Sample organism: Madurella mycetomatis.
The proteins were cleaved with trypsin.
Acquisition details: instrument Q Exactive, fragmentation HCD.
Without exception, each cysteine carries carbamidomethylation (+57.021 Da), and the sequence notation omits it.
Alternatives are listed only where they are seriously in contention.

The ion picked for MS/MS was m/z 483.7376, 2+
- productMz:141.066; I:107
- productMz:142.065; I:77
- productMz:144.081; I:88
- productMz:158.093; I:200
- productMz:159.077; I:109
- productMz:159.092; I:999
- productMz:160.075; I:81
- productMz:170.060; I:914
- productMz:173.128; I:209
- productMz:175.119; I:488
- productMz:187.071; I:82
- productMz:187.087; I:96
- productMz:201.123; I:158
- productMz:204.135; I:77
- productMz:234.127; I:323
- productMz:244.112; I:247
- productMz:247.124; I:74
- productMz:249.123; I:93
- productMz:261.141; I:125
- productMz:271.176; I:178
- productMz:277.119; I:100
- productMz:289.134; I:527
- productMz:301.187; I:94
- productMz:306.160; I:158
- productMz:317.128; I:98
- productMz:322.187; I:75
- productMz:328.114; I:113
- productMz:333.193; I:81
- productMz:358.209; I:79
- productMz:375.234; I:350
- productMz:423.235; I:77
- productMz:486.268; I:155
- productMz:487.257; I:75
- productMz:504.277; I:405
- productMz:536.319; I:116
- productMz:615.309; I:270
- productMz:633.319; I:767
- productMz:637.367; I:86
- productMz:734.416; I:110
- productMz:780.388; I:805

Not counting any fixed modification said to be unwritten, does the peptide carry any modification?
No reportable modification.

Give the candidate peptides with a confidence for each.
WFEESLR, confident

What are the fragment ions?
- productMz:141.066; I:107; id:unassigned
- productMz:142.065; I:77; id:unassigned
- productMz:144.081; I:88; id:unassigned
- productMz:158.093; I:200; id:y1-NH3
- productMz:159.077; I:109; id:unassigned
- productMz:159.092; I:999; id:imm. W
- productMz:160.075; I:81; id:unassigned
- productMz:170.060; I:914; id:unassigned
- productMz:173.128; I:209; id:int. SL-CO
- productMz:175.119; I:488; id:y1
- productMz:187.071; I:82; id:unassigned
- productMz:187.087; I:96; id:unassigned
- productMz:201.123; I:158; id:int. SL
- productMz:204.135; I:77; id:unassigned
- productMz:234.127; I:323; id:unassigned
- productMz:244.112; I:247; id:unassigned
- productMz:247.124; I:74; id:unassigned
- productMz:249.123; I:93; id:int. FE-CO
- productMz:261.141; I:125; id:unassigned
- productMz:271.176; I:178; id:y2-NH3
- productMz:277.119; I:100; id:int. FE
- productMz:289.134; I:527; id:unassigned
- productMz:301.187; I:94; id:unassigned
- productMz:306.160; I:158; id:a2
- productMz:317.128; I:98; id:unassigned
- productMz:322.187; I:75; id:unassigned
- productMz:328.114; I:113; id:unassigned
- productMz:333.193; I:81; id:unassigned
- productMz:358.209; I:79; id:y3-NH3
- productMz:375.234; I:350; id:y3
- productMz:423.235; I:77; id:unassigned
- productMz:486.268; I:155; id:y4-H2O
- productMz:487.257; I:75; id:unassigned
- productMz:504.277; I:405; id:y4
- productMz:536.319; I:116; id:unassigned
- productMz:615.309; I:270; id:y5-H2O
- productMz:633.319; I:767; id:y5
- productMz:637.367; I:86; id:unassigned
- productMz:734.416; I:110; id:unassigned
- productMz:780.388; I:805; id:y6

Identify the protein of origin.
Clustered mitochondria protein homolog (CLU1, A0A175VY37), residues 1119 to 1125.